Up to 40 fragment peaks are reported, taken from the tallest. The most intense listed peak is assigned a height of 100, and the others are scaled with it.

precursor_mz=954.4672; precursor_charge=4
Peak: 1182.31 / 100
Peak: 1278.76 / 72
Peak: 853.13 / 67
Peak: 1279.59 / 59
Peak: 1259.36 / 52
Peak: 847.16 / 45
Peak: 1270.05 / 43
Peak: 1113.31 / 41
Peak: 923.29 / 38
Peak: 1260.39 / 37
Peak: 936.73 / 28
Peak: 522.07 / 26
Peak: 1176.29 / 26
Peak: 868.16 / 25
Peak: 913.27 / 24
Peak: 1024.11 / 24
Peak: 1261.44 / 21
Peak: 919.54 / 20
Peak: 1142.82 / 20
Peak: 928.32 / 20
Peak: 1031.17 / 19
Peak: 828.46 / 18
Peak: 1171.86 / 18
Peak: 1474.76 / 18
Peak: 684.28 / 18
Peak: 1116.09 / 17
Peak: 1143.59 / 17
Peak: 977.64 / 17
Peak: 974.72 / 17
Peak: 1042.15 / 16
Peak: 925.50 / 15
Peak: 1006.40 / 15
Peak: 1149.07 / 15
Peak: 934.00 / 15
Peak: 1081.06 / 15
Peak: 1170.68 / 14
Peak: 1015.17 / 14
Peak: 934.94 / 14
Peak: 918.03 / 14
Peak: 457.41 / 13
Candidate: (tmt)-VQVQDNEGC(cam)PVEALVK(tmt)DNGN(deam)GTYSC(cam)SYVPR (prob. 40%) / (tmt)-VQVQDNEGC(cam)PVEALVK(tmt)DN(deam)GNGTYSC(cam)SYVPR (prob. 40%) / other (prob. 20%)
Neutral mass: 3813.840 Da
Labelled peaks, taking the likeliest candidate:
ion	m/z
y21^2	1278.76
b9	1259.36
b16^2	1113.31
b9 M+1	1260.39
y7	868.16
b6	913.27
y16^2	1024.11
y8	1031.17
y19-NH3^2 or y19-H2O^2	1171.86
b4	684.28
y18^2	1116.09
y15^2	974.72
b15-H2O^2	925.50
b17^2	1170.68

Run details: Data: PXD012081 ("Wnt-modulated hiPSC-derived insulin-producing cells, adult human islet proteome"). organism=Homo sapiens. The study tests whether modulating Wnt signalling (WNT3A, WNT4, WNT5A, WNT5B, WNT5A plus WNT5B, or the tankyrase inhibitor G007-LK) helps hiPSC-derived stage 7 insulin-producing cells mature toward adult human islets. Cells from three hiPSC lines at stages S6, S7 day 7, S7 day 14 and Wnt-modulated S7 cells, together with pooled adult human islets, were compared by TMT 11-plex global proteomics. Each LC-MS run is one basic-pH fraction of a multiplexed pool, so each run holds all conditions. Sample conditions: run type: fraction series; material: hiPSC-derived pancreatic endocrine cells and adult pancreatic islets (mixed in TMT pool); extract: basic pH reversed-phase peptide fraction. Enzyme used for proteolysis: trypsin. Acquisition: CID on Orbitrap Fusion. The fragment scans are low resolution (about ±0.5 m/z).